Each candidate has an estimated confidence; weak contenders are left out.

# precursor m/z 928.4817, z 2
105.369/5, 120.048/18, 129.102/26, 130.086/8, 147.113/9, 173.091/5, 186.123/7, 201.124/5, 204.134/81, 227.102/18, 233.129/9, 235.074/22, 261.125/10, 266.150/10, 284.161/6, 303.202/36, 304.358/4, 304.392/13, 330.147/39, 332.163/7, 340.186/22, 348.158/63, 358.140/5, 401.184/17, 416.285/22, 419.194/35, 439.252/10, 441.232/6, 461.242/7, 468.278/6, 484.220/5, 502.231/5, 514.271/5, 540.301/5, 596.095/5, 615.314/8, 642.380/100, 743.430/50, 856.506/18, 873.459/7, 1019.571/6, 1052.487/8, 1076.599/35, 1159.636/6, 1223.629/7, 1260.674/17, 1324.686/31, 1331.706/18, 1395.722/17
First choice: ISM[+15.9949]LATM[+15.9949]GYITPELVGK
ID confidence: 99%
Alternative assignments: none
Mods: oxidation on M3 and oxidation on M7
Molecular formula: C82H138N18O26S2
Calculated monoisotopic mass: 1854.9471 Da
Bond coverage: 14 of 16
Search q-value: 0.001
Protein match: Uncharacterized protein (PCOR1329_LOCUS63015, A0ABN9W0X4)
Order not fixed by the main ion series: I1-S2, P12-E13
Fragment matches:
| m/z | ion |
|---|---|
| 129.10 | y1-18 |
| 130.09 | y1-17 |
| 147.11 | y1 |
| 173.09 | int. AT |
| 186.12 | y2-18 |
| 201.12 | b2 |
| 204.13 | y2 |
| 227.10 | int. PE |
| 235.07 | int. SM[+15.9949] |
| 261.13 | int. M[+15.9949]L |
| 284.16 | b3-64 |
| 303.20 | y3 |
| 330.15 | b3-18 |
| 332.16 | int. M[+15.9949]LA |
| 340.19 | int. PEL |
| 348.16 | b3 |
| 416.29 | y4 |
| 419.19 | int. SM[+15.9949]LA |
| 439.25 | int. PELV |
| 441.23 | int. ITPE |
| 461.24 | b4 |
| 468.28 | b5-64 |
| 514.27 | b5-18 |
| 615.31 | b6-18 |
| 642.38 | y6 |
| 743.43 | y7 |
| 856.51 | y8 |
| 1019.57 | y9 |
| 1076.60 | y10 |
| 1159.64 | y11-64 |
| 1223.63 | y11 |
| 1260.67 | y12-64 |
| 1324.69 | y12 |
| 1395.72 | y13 |

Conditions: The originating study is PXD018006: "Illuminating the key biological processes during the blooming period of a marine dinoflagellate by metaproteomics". The sample was obtained from Prorocentrum donghaiense. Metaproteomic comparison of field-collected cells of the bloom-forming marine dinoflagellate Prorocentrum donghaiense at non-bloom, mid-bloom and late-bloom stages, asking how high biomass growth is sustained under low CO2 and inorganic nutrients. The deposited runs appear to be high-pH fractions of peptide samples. Sample conditions: material: cells (field phytoplankton); setting: coastal sea, dinoflagellate bloom area; extract: tryptic peptides, high-pH reversed-phase fraction. Digestion was done with trypsin. Measured on Q Exactive HF (HCD).